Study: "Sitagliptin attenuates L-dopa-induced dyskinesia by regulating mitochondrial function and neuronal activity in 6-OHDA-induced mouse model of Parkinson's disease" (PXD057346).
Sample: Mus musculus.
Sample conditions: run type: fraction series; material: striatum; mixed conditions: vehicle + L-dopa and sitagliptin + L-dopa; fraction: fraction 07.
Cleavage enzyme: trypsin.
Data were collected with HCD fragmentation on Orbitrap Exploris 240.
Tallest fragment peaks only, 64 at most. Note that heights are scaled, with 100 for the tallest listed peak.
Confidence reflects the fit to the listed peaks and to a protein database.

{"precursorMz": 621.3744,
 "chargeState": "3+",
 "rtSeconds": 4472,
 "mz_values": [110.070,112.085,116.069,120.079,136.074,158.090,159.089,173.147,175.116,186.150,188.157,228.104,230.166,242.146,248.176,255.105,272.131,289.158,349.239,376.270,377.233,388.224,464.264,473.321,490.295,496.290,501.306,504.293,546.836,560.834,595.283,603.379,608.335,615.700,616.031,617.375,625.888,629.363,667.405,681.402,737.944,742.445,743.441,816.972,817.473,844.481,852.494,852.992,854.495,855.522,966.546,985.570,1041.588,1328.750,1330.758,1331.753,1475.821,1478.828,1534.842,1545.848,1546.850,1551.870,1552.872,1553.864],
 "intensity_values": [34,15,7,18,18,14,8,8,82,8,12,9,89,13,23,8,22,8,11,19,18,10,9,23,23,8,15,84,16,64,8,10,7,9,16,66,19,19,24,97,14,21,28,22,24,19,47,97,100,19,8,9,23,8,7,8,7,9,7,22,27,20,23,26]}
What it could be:
* (tmt)-FSK(tmt)GEILQIVNR, 99%
PTMs: a TMT 6/10/11-plex tag on the N-terminus and a TMT 6/10/11-plex tag on K3
Calculated monoisotopic mass: 1861.1191 Da
Error: -9.5 ppm
Backbone bonds with an ion: 10 of 11
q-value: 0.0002
Protein: Protein PALS2 (Pals2, Q9JLB0)
Location: 256-267
Precursor neutral mass: 1861.101 Da
Explained peaks:
112.085 → immonium R-NH3
120.079 → immonium F
158.090 → y_1-NH3
175.116 → y_1
230.166 → whole tag
242.146 → int LQ
272.131 → y_2-NH3
289.158 → y_2
349.239 → a_1
377.233 → b_1
388.224 → y_3
464.264 → b_2
501.306 → y_4
504.293 → b_5 2+
560.834 → b_6 2+
615.700 → parent-NH3 3+
616.031 → parent-NH3 3+ iso1
617.375 → b_7 2+
629.363 → y_5
681.402 → b_8 2+
737.944 → b_9 2+
742.445 → y_6
743.441 → y_11 2+
855.522 → y_7
1041.588 → y_9